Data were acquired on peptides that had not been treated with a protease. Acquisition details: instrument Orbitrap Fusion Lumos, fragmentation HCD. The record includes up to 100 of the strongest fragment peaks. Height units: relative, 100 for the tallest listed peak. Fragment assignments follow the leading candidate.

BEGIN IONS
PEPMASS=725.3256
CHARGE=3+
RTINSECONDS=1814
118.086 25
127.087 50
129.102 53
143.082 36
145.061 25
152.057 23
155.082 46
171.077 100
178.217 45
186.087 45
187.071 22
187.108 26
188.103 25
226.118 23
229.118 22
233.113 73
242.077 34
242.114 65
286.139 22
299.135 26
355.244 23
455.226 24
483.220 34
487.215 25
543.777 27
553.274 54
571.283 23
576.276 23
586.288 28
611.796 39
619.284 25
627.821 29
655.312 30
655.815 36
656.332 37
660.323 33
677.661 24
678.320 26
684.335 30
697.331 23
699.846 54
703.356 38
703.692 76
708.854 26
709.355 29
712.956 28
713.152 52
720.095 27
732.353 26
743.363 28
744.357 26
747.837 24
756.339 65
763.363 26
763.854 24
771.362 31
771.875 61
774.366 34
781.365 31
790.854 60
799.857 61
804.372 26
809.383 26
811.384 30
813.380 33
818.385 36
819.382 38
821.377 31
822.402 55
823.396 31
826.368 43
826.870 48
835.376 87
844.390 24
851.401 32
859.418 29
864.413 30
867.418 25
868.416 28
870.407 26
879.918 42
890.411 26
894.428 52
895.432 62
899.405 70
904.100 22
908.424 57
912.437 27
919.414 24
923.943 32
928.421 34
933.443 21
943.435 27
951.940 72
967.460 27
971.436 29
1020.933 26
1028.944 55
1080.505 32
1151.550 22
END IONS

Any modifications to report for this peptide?
No, there is none to report.

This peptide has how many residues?
22 residues long.

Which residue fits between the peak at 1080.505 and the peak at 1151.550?
With a residue mass of 71.037, alanine (A) matches the gap of 71.045.

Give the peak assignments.
- 118.086: y1
- 233.113: y2
- 487.215: y5-H2O
- 576.276: b11++
- 611.796: b12++
- 655.312: b13++
- 655.815: b13++ 13C
- 756.339: b15++
- 790.854: b16-H2O++
- 799.857: b16++
- 826.368: b17-H2O++
- 826.870: b17-NH3++
- 835.376: b17++
- 851.401: b8
- 899.405: b18++
- 971.436: b20++
- 1028.944: b21++
- 1080.505: b10
- 1151.550: b11

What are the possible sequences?
SDRKGGSYTQAASSDSAQGSDV
Assignment confidence: secure, 99%
Next best: -

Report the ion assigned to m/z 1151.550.
You are looking at b11 at m/z 1151.550, which corresponds to the first 11 residues (SDRKGGSYTQA), charge 1+.

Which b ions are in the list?
b8, b10, b11, b12, b13, b15, b16, b17, b18, b20 and b21.

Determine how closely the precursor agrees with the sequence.
theoretical_mz=725.3246; error=+1.4 ppm.